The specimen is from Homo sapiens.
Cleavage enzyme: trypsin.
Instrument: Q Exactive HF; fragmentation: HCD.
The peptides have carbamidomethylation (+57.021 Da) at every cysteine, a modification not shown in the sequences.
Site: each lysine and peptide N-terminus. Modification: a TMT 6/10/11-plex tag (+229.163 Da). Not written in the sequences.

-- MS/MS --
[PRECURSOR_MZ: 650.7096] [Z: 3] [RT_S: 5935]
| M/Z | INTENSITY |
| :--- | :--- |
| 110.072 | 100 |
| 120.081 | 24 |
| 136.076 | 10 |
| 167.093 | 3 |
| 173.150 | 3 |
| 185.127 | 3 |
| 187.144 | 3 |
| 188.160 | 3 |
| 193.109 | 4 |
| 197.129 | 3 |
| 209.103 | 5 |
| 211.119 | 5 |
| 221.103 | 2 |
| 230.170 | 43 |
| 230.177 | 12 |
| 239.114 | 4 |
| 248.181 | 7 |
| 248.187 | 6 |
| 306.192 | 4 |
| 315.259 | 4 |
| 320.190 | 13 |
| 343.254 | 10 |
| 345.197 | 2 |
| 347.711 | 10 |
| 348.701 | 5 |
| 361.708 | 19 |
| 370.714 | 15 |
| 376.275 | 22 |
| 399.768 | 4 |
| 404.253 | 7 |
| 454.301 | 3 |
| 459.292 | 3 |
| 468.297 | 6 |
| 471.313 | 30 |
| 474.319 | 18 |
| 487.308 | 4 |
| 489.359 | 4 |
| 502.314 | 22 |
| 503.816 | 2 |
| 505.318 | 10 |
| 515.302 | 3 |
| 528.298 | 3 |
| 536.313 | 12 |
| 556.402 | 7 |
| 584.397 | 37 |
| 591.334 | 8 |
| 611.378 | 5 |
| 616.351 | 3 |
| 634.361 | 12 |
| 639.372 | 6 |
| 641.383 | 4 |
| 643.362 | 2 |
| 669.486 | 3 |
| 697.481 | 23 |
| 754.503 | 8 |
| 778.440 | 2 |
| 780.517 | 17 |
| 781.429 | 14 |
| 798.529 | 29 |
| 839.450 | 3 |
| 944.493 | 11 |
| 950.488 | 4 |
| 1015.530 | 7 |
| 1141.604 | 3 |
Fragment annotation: {"110.072": "imm(H)", "120.081": "imm(F)", "136.076": "imm(Y)", "209.103": "internal HA", "211.119": "internal TH-28", "221.103": "internal TH-18", "230.170": "cleaved tag", "239.114": "internal TH", "315.259": "a1", "343.254": "b1", "376.275": "y1", "459.292": "b6-18^2", "468.297": "b6^2", "471.313": "b2", "487.308": "y2-18", "503.816": "b7^2", "505.318": "y2", "556.402": "a3", "584.397": "b3", "616.351": "y3-18", "634.361": "y3", "669.486": "a4", "697.481": "b4", "780.517": "b5-18", "781.429": "y4", "798.529": "b5", "944.493": "y5", "1015.530": "y6"}
Sequences that fit:
  LQLITHAYFEEK (firm, 99%)
Theoretical neutral mass: 1949.1028 Da | Explained intensity: 65% | Bond coverage: 11 of 11 | Neutral mass: 1949.107 Da | Residues whose order the peaks leave open: none